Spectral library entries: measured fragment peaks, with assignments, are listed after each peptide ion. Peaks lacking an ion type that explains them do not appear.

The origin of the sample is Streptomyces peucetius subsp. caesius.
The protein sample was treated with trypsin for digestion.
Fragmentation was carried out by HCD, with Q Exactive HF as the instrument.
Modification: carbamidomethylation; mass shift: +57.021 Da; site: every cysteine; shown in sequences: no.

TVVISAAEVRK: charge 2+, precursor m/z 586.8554
84.045 : 10 immonium E-H2O / 84.082 : 18 immonium K-NH3 / 86.097 : 31 immonium L/I / 102.055 : 7 immonium E /
129.103 : 38 y1-H2O / 130.086 : 9 y1-NH3 / 147.112 : 11 y1 / 173.129 : 92 a2 /
185.165 : 18 int. VI-CO / 201.124 : 100 b2 / 213.159 : 12 int. VI / 300.193 : 40 b3 /
380.718 : 9 y7(2+) / 402.282 : 12 y3 / 486.794 : 9 y9(2+) / 602.358 : 12 y5 /
673.403 : 17 y6 / 760.432 : 70 y7 / 873.517 : 42 y8 / 972.588 : 30 y9
Posterior probability: 99%

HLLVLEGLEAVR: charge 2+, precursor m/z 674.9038
102.056 : 5 immonium E / 110.072 : 81 immonium H / 175.119 : 22 y1 / 223.156 : 85 a2 /
251.151 : 100 b2 / 345.225 : 8 y3 / 346.224 : 41 b3-H2O / 364.235 : 19 b3 /
463.305 : 9 b4 / 644.373 : 26 y6 / 773.417 : 17 y7 / 886.501 : 32 y8 /
985.568 : 33 y9 / 1098.654 : 77 y10 / 1211.737 : 17 y11
Posterior probability: 99%

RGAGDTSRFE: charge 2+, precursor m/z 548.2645
112.087 : 16 immonium R-NH3 / 120.081 : 47 immonium F / 295.129 : 17 y2 / 345.187 : 8 int. TSR /
392.688 : 11 b8-NH3(2+) / 401.203 : 43 b8(2+) / 440.188 : 22 b5-NH3 / 457.216 : 54 b5 /
474.738 : 11 b9(2+) / 539.261 : 15 precursor-H2O(2+) / 539.750 : 100 precursor-NH3(2+) / 558.264 : 9 b6 /
639.310 : 56 y5 / 645.295 : 14 b7 / 784.369 : 26 b8-NH3 / 939.420 : 16 y9
Posterior probability: 99%

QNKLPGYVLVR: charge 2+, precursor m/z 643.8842
136.076 : 5 immonium Y / 155.081 : 3 int. PG / 175.119 : 21 y1 / 225.098 : 12 b2-H2O /
226.082 : 4 b2-NH3 / 353.192 : 10 b3-H2O / 354.176 : 5 b3-NH3 / 401.218 : 5 b7(2+) /
466.281 : 5 b4-H2O / 467.263 : 20 b4-NH3 / 484.289 : 6 b4 / 530.299 : 4 int. PGYVL /
634.878 : 8 precursor-H2O(2+) / 706.424 : 5 y6 / 786.450 : 4 y7-NH3 / 803.478 : 100 y7 /
916.562 : 16 y8 / 1044.656 : 7 y9
Posterior probability: 99%